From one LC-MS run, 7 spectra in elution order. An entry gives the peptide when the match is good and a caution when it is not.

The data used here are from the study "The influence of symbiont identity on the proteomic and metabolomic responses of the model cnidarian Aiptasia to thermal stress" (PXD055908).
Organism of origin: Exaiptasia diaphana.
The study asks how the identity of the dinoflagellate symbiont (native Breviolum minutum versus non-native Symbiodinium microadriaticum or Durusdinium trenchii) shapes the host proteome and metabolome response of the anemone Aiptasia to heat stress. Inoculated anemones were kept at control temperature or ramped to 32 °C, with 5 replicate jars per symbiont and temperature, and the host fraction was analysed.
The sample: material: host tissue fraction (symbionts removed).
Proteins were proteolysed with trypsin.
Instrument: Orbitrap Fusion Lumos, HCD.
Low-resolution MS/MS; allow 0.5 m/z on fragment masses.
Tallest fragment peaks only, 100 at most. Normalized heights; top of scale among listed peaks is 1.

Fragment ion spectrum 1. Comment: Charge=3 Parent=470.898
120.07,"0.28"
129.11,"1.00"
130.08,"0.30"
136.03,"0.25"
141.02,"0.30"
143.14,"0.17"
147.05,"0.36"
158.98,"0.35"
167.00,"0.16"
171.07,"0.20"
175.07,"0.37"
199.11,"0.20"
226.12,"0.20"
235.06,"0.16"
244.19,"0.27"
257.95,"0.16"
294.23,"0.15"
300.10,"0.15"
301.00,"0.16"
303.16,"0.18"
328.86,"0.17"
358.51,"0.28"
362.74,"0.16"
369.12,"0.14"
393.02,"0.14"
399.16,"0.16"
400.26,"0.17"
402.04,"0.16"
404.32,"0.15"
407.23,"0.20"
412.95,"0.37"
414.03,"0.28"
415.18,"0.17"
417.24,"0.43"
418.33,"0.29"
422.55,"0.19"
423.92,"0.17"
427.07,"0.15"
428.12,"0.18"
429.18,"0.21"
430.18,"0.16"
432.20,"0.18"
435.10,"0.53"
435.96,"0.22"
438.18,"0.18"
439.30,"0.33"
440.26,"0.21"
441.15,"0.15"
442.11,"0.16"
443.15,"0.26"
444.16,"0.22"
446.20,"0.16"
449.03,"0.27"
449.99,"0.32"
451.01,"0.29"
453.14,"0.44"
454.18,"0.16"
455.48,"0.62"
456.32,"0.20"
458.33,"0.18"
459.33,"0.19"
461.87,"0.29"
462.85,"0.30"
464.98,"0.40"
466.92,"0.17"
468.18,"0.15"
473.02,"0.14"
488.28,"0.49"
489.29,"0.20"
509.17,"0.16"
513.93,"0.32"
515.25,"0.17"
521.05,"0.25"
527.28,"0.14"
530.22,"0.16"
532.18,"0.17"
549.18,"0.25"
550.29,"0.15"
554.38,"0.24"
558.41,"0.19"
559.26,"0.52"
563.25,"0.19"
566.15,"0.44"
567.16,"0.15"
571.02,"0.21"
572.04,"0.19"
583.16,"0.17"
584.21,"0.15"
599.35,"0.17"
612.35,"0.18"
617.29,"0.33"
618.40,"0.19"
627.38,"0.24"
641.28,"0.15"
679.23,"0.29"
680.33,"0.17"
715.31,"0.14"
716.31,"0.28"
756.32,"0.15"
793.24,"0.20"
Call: unassigned

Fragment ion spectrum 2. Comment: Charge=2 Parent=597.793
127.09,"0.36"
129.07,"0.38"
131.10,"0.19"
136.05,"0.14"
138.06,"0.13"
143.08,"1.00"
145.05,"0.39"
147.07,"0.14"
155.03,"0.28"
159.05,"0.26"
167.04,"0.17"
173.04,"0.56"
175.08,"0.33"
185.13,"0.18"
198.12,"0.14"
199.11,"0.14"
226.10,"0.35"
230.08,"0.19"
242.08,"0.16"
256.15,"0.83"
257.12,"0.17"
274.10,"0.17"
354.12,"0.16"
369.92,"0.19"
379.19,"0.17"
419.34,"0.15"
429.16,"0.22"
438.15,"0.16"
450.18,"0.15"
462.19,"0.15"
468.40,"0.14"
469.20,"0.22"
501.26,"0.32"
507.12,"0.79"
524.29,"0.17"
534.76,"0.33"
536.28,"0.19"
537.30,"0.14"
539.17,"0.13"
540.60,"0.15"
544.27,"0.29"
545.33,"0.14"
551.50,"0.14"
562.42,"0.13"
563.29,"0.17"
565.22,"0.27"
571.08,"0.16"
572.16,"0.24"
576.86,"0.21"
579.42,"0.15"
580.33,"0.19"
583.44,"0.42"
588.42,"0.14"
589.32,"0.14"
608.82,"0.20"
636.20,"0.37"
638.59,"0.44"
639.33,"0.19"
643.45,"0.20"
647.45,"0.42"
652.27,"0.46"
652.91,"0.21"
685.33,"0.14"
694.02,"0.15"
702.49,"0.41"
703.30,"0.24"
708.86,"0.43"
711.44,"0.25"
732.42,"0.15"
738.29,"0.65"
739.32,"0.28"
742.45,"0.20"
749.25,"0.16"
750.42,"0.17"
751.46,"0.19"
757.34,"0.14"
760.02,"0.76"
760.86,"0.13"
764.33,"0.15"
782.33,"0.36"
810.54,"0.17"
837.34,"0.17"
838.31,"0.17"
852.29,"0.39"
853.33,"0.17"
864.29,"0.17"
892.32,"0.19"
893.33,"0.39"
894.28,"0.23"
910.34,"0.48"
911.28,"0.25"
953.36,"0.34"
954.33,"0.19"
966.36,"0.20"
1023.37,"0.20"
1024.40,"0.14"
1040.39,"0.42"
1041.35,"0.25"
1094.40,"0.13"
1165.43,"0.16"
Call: GPSTNSDVYVR - probable, 90%
Chemical formula: C50H79N15O19 | Intensity explained: 21% | Bonds covered: 7 of 10 | Stretches of unproven order: G1-P2, S6-D7, V8-Y9
Peak labels:
175.08,y1
274.10,y2
536.28,y4
738.29,y6
852.29,y7
953.36,y8
1040.39,y9
155.03,b2
242.08,b3
256.15,y2-H2O
1023.37,y9-NH3
127.09,a2
136.05,Imm-Y
739.32,y6+i
853.33,y7+i
954.33,y8+i
1024.40,y9-NH3+i
1041.35,y9+i

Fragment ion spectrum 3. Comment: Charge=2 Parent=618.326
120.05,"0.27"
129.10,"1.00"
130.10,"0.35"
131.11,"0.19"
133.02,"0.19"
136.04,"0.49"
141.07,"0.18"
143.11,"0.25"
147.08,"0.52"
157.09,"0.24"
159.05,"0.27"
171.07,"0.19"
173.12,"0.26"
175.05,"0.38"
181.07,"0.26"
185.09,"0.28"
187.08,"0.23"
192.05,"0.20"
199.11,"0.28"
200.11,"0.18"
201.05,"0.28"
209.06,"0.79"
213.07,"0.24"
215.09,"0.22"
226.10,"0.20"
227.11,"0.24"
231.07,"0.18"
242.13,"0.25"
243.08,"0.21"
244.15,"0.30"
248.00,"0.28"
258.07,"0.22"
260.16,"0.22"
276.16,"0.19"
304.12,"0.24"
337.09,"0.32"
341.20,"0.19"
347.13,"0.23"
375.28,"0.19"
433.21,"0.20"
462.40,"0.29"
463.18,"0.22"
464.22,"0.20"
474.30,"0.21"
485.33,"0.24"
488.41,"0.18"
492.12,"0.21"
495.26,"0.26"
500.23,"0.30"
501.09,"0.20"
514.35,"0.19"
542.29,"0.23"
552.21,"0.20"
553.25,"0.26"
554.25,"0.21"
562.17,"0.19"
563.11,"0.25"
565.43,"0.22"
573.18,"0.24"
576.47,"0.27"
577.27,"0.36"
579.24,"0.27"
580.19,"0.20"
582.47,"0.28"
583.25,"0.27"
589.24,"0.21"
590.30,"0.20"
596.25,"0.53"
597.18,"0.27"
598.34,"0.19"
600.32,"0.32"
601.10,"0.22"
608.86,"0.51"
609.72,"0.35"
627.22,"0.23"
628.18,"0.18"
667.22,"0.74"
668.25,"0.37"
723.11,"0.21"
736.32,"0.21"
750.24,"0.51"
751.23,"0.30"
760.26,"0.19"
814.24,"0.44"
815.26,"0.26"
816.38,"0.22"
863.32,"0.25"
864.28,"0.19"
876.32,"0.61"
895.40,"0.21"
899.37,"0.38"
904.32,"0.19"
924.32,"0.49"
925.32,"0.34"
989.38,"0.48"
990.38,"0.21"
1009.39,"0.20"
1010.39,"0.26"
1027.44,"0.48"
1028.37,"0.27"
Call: AHQYFIESIK - confident, 99%
Chemical formula: C58H86N14O16 | Intensity explained: 23% | Bonds covered: 8 of 9 | Stretches of unproven order: A1-H2
Peak labels:
147.08,y1
260.16,y2
347.13,y3
589.24,y5
736.32,y6
899.37,y7
1027.44,y8
514.35,y8^2
209.06,b2
337.09,b3
500.23,b4
760.26,b6
129.10,y1-H2O
242.13,y2-H2O
181.07,a2
120.05,Imm-F
136.04,Imm-Y
1028.37,y8+i

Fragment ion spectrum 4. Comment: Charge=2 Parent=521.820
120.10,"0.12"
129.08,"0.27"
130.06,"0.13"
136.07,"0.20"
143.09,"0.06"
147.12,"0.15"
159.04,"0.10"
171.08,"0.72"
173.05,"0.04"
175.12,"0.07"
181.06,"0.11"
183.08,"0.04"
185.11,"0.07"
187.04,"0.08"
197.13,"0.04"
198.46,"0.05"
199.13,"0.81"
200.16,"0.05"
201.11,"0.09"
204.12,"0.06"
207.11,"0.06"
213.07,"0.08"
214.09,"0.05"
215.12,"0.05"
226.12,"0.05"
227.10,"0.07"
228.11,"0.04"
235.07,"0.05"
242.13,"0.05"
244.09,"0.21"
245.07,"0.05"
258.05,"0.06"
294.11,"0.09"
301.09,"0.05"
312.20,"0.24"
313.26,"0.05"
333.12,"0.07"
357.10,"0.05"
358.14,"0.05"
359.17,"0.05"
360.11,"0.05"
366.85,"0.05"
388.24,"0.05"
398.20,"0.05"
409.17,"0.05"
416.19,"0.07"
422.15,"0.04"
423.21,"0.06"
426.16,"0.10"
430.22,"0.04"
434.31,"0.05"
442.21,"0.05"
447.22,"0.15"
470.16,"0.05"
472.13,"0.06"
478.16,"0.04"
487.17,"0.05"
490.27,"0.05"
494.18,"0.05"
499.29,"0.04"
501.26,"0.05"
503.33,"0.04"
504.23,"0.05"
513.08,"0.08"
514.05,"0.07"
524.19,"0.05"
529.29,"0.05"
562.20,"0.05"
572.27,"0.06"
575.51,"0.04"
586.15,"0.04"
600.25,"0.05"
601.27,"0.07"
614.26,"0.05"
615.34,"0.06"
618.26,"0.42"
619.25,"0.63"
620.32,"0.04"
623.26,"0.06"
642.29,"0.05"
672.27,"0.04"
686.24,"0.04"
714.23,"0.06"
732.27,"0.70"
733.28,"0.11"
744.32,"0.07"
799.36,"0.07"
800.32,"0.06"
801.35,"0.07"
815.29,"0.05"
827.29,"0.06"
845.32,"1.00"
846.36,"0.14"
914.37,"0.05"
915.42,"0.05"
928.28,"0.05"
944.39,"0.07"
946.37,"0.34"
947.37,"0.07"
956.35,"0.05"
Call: KLEAPFIPK - probable, 90%
Chemical formula: C51H83N11O12 | Intensity explained: 10% | Bonds covered: 6 of 8 | Stretches of unproven order: K1-L2, E3-A4
Peak labels:
147.12,y1
244.09,y2
357.10,y3
504.23,y4
242.13,b2
442.21,b4
686.24,b6
799.36,b7
129.08,y1-H2O
120.10,Imm-F

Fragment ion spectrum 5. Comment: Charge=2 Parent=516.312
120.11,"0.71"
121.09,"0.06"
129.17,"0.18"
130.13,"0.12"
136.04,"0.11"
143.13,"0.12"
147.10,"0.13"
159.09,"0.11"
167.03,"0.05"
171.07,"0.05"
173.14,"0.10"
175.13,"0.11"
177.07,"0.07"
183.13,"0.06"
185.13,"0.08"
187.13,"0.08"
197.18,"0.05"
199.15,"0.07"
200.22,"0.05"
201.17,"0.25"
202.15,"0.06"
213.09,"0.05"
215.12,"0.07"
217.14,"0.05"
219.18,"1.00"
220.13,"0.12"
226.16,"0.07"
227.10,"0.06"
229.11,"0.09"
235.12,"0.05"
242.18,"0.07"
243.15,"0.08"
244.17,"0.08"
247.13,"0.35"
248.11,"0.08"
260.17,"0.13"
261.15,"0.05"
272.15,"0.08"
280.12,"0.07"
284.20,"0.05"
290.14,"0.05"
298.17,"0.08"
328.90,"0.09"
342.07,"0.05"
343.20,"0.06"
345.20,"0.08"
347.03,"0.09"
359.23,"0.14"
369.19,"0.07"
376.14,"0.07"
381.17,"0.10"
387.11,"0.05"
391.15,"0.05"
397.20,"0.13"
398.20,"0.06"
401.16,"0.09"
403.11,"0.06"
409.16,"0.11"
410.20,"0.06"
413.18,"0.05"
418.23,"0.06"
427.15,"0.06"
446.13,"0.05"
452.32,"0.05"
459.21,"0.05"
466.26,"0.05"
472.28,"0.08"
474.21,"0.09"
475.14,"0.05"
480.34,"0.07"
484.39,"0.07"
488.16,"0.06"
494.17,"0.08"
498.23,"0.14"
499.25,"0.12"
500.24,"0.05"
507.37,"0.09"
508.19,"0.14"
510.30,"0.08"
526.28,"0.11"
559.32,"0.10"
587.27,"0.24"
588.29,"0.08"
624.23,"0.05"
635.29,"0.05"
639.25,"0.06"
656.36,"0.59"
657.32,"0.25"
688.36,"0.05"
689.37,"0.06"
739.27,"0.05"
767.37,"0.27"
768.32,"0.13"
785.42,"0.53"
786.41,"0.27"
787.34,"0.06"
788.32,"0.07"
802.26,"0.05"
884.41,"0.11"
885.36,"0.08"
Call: FVEPSLVLK - confident, 99%
Chemical formula: C50H82N10O13 | Intensity explained: 38% | Bonds covered: 8 of 8 | Protein match: Aspartate--tRNA ligase, cytoplasmic (A0A913X497) | Residues: 413-421 | Stretches of unproven order: none
Peak labels:
147.10,y1
260.17,y2
359.23,y3
472.28,y4
559.32,y5
656.36,y6
328.90,y6^2
785.42,y7
884.41,y8
247.13,b2
376.14,b3
129.17,y1-H2O
242.18,y2-H2O
243.15,y2-NH3
229.11,b2-H2O
219.18,a2
507.37,parent-H2O^2
657.32,y6+i
786.41,y7+i

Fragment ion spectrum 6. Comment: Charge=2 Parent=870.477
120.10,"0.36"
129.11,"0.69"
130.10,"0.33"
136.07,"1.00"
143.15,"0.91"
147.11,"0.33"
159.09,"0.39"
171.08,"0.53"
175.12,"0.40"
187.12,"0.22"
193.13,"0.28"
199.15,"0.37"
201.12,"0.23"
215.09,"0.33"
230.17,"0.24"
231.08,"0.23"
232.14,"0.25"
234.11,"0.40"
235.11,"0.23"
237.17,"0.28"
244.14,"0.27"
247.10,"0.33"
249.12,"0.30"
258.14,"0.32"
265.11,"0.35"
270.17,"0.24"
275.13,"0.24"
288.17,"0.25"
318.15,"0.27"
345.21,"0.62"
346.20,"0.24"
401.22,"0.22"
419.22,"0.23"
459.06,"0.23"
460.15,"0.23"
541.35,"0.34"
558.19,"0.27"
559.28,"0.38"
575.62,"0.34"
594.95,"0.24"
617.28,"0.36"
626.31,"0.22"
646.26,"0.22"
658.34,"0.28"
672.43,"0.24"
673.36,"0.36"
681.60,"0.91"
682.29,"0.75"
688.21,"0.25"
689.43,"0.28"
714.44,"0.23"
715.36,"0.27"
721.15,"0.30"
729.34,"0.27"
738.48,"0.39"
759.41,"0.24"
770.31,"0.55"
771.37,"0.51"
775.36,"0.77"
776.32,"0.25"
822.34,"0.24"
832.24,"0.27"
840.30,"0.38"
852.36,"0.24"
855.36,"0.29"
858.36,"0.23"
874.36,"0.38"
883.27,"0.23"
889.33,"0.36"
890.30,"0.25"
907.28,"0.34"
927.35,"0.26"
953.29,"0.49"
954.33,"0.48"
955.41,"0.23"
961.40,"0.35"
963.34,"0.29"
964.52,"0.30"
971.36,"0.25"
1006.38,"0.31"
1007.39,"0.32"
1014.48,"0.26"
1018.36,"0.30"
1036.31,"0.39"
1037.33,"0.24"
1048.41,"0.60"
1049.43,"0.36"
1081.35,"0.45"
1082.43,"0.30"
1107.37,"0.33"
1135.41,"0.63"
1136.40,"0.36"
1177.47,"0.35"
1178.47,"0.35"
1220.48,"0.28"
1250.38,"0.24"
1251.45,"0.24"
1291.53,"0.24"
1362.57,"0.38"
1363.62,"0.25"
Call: YTLPSGNHVILLAEGR - confident, 99%
Chemical formula: C78H126N22O23 | Intensity explained: 12% | Bonds covered: 7 of 15 | Protein match: Adenosylhomocysteinase (A0A913XDP4) | Residues: 330-345 | Stretches of unproven order: Y1-T2, P4-S5, G6-N7, H8-I10, L11-E14
Peak labels:
175.12,y1
232.14,y2
658.34,y6
1007.39,y9
1178.47,y11
1362.57,y13
738.48,y14^2
265.11,b2
247.10,b2-H2O
715.36,b7-H2O
237.17,a2
852.36,b8-H2O or y8-H2O
1363.62,y13+i

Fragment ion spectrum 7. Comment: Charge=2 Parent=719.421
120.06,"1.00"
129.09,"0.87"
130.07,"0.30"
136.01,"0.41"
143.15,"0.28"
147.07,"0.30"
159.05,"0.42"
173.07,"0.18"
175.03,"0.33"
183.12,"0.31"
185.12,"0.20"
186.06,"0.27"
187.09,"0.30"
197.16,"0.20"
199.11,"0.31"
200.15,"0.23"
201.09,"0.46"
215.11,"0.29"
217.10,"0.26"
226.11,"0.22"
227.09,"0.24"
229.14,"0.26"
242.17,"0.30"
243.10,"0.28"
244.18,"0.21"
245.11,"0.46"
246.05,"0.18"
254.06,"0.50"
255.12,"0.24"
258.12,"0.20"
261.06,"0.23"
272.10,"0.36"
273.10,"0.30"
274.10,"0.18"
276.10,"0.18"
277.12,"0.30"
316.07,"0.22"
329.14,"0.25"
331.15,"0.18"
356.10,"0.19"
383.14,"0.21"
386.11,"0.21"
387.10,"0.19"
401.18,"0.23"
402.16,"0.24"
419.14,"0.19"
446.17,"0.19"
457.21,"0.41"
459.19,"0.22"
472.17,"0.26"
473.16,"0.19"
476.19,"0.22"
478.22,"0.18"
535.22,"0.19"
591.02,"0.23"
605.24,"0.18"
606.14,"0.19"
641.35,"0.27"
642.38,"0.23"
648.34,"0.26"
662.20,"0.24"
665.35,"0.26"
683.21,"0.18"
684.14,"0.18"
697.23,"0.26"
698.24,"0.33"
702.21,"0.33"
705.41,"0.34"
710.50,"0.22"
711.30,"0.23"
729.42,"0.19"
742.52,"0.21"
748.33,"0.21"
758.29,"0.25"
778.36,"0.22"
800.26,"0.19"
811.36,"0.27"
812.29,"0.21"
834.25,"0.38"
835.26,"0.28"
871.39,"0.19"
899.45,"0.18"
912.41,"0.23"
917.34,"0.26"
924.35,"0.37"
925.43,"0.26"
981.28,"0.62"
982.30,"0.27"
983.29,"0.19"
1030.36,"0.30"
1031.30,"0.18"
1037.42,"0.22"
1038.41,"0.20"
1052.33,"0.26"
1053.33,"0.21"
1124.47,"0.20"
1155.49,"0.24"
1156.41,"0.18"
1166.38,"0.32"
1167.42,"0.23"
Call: GTIEILSDVHLIK - probable, 90%
Chemical formula: C65H112N16O20 | Intensity explained: 16% | Bonds covered: 5 of 12 | Protein match: 60S acidic ribosomal protein P0 (A0A913WWW9) | Residues: 150-162 | Stretches of unproven order: G1-T2, L6-I12
Peak labels:
147.07,y1
924.35,y8
159.05,b2
272.10,b3
401.18,b4
129.09,y1-H2O
242.17,y2-H2O
254.06,b3-H2O
383.14,b4-H2O
811.36,y7 or b8-H2O
710.50,parent-H2O^2
925.43,y8+i